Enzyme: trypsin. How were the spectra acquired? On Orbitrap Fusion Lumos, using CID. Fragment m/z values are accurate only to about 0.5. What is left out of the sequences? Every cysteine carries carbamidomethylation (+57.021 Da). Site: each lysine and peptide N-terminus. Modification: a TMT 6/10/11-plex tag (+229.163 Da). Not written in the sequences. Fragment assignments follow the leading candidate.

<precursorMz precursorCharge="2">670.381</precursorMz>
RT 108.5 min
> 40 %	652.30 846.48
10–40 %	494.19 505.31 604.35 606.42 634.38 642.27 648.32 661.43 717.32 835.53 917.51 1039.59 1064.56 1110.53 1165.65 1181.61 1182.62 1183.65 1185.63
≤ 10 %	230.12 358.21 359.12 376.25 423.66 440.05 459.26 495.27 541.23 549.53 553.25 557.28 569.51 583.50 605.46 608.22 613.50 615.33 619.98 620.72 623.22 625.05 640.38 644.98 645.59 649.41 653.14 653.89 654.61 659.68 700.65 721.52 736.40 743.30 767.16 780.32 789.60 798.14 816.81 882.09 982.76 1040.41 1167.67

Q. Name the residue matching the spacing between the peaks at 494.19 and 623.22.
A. For a gap of 129.03, the match is glutamate (E), with residue mass 129.04.

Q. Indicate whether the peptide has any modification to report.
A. Nope.

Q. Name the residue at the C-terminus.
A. The residue is arginine (R).

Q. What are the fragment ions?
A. y4 494.19, y5 +E 623.22, y6 +I 736.40, y7 +V 835.53, y9 +GF 1039.59, b2 +AG 358.21, b3 +F 505.31, b4 +V 604.35, b5 +I 717.32, b6 +E 846.48, b7 +A 917.51, b8 +F 1064.56, b9 +T 1165.65, prec-H2O++ 661.43, y4 iso1 495.27, b4 iso1 605.46, y9 iso1 1040.41

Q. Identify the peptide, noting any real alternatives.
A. AGFVIEAFTR 0.99

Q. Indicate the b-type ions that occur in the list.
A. b2, b3, b4, b5, b6, b7, b8 and b9.

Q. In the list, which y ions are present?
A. y4, y5, y6, y7 and y9.

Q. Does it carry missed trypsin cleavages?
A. Missed sites: 0.

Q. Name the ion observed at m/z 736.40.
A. The ion y6 accounts for m/z 736.40: the last 6 residues (IEAFTR), charge 1+.